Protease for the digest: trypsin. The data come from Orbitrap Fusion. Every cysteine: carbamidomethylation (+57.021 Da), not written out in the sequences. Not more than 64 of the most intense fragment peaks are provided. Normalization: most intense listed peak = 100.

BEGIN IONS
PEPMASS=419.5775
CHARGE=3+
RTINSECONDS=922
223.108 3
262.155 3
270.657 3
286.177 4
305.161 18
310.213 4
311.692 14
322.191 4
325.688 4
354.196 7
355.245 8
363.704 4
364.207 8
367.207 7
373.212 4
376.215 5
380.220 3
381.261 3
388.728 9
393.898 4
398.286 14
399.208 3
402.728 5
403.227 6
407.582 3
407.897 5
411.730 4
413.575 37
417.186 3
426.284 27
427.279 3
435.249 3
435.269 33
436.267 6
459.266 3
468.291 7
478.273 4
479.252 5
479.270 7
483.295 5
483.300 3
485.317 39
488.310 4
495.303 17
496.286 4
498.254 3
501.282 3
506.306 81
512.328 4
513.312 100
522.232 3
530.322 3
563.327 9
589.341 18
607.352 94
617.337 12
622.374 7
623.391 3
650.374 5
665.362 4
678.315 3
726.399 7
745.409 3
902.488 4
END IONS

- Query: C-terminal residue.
  R, that is, arginine.

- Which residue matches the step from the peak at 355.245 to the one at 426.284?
  The gap equals 71.039 and corresponds to alanine (A), which has a residue mass of 71.037.

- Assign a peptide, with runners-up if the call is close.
  RVVASHTAIFR
Probability correct: 99%

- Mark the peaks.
  b5 513.312
y5 607.352
y4 506.306
a5 485.317
precursor-H2O 3+ 413.575
y3 435.269
b4 426.284
y2-NH3 305.161
y5-H2O 589.341
b5-H2O 495.303
a4 398.286
b3 355.245
a6 622.374
y6-H2O 726.399
b7-H2O 2+ 367.207
b8-NH3 2+ 403.227
b7 2+ 376.215
b8-H2O 2+ 402.728
b6 650.374
b6 2+ 325.688
y2 322.191
y8 902.488
TAI internal 286.177
y6-H2O 2+ 363.704
b5-NH3 496.286
b8 2+ 411.730
b9-H2O 2+ 459.266
y9 2+ 501.282

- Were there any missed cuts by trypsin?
  Yes: after R1 (1 in all).